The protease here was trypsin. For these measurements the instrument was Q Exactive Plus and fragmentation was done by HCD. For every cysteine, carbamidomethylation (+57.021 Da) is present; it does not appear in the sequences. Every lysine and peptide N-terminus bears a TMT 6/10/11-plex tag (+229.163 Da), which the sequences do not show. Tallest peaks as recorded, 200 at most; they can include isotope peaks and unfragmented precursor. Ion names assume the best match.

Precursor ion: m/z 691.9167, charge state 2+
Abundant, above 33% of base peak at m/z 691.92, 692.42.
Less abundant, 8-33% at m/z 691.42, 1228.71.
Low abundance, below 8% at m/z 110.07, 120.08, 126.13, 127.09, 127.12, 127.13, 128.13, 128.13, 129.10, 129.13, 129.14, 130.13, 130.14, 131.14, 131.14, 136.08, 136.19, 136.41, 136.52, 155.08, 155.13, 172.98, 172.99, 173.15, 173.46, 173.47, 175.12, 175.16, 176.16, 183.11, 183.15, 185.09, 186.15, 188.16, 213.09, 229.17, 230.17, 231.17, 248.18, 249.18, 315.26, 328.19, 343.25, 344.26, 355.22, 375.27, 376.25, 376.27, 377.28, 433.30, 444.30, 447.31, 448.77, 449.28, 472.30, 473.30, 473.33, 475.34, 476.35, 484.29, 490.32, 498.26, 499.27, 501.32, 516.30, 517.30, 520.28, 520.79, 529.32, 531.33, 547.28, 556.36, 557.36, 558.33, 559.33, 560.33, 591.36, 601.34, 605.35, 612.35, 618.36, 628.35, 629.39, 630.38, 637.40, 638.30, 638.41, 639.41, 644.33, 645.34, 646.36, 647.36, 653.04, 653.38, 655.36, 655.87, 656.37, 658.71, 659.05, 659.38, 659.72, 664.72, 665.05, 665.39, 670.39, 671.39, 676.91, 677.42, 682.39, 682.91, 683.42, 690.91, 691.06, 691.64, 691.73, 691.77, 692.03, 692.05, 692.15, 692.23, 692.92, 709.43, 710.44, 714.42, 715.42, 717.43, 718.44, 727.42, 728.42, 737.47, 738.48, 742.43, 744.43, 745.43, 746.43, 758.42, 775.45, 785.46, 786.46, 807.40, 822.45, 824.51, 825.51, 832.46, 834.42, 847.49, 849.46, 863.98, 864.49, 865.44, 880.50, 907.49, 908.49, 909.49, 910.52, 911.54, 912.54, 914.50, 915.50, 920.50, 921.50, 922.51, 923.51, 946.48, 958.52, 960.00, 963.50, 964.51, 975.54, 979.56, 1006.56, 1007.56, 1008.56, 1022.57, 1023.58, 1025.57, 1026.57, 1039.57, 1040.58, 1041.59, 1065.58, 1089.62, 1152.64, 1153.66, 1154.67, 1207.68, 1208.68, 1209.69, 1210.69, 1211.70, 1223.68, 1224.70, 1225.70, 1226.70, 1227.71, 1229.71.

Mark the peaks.
y1 (376.27), y2 (475.34), y3 (638.41), y4 (737.47), y5 (824.51), y6 (911.54), y7 (1040.58), b1 (343.25), b2 (472.30), b3 (559.33), b4 (646.36), b5 (745.43), b6 (908.49), b7 (1007.56), y7-H2O (1022.57), b4-H2O (628.35), b5-H2O (727.42), a1 (315.26), a2 (444.30), a3 (531.33), a4 (618.36), a5 (717.43), a6 (880.50), a7 (979.56), p-H2O^2+ (682.91), p^2+ (691.92), imm. Y (136.08), tag ion (230.17), reporter ion (126.13), reporter ion (127.12), reporter ion (127.13), reporter ion (128.13), reporter ion (128.13), reporter ion (129.13), reporter ion (129.14), reporter ion (130.13), reporter ion (130.14), reporter ion (131.14), reporter ion (131.14), tag ion M+1 (231.17), b1 M+1 (344.26), y1 M+1 (377.28), b2 M+1 (473.30), y2 M+1 (476.35), b3 M+1 (560.33), y3 M+1 (639.41), b4 M+1 (647.36), p-H2O^2+ M+1 (683.42), a5 M+1 (718.44), b5-H2O M+1 (728.42), y4 M+1 (738.48), b5 M+1 (746.43), y5 M+1 (825.51), b6 M+1 (909.49), y6 M+1 (912.54), b7 M+1 (1008.56), y7-H2O M+1 (1023.58), y7 M+1 (1041.59)

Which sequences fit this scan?
LESSVYVK - almost certain, 99%

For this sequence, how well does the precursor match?
-2.5 ppm, based on a calculated m/z of 691.9184.